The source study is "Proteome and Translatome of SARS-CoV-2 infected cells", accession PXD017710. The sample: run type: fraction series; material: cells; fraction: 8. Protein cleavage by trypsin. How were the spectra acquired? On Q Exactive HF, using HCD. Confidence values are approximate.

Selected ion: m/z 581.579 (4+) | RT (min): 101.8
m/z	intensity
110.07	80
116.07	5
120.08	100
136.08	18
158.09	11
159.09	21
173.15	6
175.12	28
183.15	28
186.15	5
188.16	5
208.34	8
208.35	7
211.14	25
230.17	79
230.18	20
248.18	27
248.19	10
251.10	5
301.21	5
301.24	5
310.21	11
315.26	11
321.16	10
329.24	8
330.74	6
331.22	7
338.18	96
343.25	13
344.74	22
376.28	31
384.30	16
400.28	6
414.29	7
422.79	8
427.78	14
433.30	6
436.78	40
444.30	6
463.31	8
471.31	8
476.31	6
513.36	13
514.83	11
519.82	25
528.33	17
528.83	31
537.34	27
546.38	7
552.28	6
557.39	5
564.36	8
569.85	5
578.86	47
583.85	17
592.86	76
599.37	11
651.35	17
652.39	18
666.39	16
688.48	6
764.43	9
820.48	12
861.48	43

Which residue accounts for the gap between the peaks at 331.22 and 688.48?
Spacing 357.26 -> lysine (K) with a TMT 6/10/11-plex tag, residue mass 357.26.

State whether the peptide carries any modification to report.
Yes, report a TMT 6/10/11-plex tag on the N-terminus and a TMT 6/10/11-plex tag on K2.

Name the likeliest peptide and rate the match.
(tmt)-TK(tmt)PSPSQFMPLVVDYR
P(correct): 99%

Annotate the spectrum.
Imm-F 120.08
y2 338.18
tag ion 230.17
b7++ 592.86
y7 861.48
b4++ 436.78
b6++ 528.83
internal-PL-CO 183.15
y1 175.12
internal-PL 211.14
b6-H2O++ 519.82
b2++ 344.74
Imm-Y 136.08
b7-H2O++ 583.85
y5 651.35
b8++ 666.39
b4-H2O++ 427.78
internal-PLV 310.21
y1-NH3 158.09
y2-NH3 321.16
y6 764.43
b1 331.22
b2 688.48
b5-H2O++ 476.31
y4 552.28

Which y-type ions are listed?
y1, y2, y4, y5, y6 and y7.

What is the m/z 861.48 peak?
The ion observed at m/z 861.48 is y7. It represents the last 7 residues (PLVVDYR), charge 1+.

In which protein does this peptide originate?
Polyribonucleotide nucleotidyltransferase 1, mitochondrial (PNPT1, Q8TCS8), residues 88 to 103.